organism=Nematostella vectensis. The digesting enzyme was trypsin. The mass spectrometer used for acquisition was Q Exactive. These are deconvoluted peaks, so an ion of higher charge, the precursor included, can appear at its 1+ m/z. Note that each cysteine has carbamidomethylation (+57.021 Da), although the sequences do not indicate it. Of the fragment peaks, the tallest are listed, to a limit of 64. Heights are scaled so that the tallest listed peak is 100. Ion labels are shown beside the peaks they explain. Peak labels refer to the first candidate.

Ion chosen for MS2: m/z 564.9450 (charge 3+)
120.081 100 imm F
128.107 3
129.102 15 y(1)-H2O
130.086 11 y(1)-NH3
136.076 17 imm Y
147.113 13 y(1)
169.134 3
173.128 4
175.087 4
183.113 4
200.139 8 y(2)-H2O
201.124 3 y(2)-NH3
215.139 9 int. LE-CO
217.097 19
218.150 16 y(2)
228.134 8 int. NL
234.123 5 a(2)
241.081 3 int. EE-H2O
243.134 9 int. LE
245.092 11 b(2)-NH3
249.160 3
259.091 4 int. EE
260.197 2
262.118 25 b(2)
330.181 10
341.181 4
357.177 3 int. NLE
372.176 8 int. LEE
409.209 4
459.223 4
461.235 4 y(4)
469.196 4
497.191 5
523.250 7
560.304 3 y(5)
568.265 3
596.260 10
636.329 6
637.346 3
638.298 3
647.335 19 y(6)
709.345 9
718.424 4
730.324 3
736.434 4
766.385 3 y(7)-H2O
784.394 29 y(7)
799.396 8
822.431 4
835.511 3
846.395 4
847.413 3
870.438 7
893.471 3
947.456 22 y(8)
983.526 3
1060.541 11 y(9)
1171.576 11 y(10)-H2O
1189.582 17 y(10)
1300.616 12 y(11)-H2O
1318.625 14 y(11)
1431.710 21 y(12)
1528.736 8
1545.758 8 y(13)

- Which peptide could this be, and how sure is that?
  - FNLEELYHSVNEAK: 99%

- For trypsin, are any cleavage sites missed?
  Count: 0.

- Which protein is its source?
  Uncharacterized protein (NEMVEDRAFT_v1g113641, A7SCR9), residues 189 to 202.

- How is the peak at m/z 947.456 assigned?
  The ion y(8) accounts for m/z 947.456: the last 8 residues (YHSVNEAK), charge 1+.